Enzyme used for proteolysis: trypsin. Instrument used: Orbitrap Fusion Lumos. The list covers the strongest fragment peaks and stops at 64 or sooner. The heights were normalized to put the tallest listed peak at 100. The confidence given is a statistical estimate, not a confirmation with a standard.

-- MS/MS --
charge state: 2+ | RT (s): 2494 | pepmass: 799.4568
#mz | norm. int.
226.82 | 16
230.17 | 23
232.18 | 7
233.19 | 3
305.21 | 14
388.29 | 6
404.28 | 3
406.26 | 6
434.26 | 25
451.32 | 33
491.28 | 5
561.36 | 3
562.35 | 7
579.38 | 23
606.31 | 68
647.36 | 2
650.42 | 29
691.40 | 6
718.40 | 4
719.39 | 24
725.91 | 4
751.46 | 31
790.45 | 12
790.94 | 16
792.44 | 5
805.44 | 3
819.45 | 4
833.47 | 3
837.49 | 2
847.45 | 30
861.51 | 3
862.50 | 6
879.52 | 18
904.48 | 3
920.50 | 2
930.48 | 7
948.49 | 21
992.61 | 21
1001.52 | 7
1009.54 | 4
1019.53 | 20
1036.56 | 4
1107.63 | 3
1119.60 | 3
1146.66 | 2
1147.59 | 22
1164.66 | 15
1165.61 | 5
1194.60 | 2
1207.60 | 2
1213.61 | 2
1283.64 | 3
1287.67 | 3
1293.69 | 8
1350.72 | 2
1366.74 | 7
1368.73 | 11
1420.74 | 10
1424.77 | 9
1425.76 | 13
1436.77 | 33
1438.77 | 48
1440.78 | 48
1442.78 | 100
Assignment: [TMTpro]-EGDIQTAQK[TMTpro]
Certainty: 0.99
Molecular formula: C56[13C]14H118N14[15N]4O23
Theoretical neutral mass: 1596.8968 Da
Precursor error: +1.4 ppm
Backbone bonds with an ion: 8 of 8
Measured neutral mass: 1596.899 Da
Peak labels: 305.21 cleaved tag | 406.26 a1 | 434.26 b1 | 451.32 y1 | 491.28 b2 | 561.36 y2-H2O | 562.35 y2-NH3 | 579.38 y2 | 606.31 b3 | 650.42 y3 | 691.40 a4 | 719.39 b4 | 751.46 y4 | 790.45 prec-H2O++ | 790.94 prec-NH3++ | 819.45 a5 | 847.45 b5 | 861.51 y5-H2O | 862.50 y5-NH3 | 879.52 y5 | 920.50 a6 | 930.48 b6-H2O | 948.49 b6 | 992.61 y6 | 1001.52 b7-H2O | 1019.53 b7 | 1107.63 y7 | 1119.60 a8 | 1147.59 b8 | 1164.66 y8